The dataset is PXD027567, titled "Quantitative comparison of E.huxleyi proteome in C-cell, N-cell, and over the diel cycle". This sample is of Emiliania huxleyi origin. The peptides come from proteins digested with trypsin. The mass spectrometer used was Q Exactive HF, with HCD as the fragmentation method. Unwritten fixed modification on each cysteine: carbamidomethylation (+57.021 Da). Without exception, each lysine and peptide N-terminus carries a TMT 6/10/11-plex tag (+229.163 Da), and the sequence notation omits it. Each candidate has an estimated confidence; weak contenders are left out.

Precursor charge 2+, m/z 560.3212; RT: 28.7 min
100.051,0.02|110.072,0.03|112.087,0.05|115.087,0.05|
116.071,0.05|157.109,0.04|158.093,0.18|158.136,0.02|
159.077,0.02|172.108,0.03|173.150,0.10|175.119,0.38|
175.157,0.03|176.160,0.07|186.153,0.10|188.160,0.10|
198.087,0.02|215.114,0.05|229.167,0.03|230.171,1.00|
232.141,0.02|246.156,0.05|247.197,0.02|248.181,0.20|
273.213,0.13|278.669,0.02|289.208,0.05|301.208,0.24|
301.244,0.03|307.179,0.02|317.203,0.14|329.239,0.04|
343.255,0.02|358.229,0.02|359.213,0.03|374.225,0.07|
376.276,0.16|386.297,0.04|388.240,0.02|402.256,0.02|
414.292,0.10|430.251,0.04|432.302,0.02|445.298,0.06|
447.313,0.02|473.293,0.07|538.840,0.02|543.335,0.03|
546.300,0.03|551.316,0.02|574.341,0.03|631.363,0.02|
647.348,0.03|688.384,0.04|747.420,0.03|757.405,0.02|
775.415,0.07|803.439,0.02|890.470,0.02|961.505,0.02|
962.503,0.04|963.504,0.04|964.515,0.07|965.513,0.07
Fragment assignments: 112.087 immonium R-NH3, 157.109 y1-H2O, 158.093 y1-NH3, 175.119 y1, 215.114 y2-NH3, 230.171 cleaved tag, 232.141 y2, 289.208 a1, 317.203 b1, 374.225 b2, 445.298 a3, 473.293 b3, 546.300 y6, 551.316 precursor-H2O++, 574.341 b4, 631.363 b5, 647.348 y7, 688.384 b6, 747.420 a7, 757.405 b7-H2O, 775.415 b7, 803.439 y9
Top candidate: SGVTGGSLGR
Chance of being right: 99%
Chemical formula: C43[13C]4H83N14[15N]O16
Theoretical neutral mass: 1118.6247 Da
Bonds covered: 9 of 9
Protein match: Choline dehydrogenase (EMIHUDRAFT_441720, R1FBM9)
Taxon: Emiliania huxleyi
Measured neutral mass: 1118.628 Da
Residues the ladder does not order: none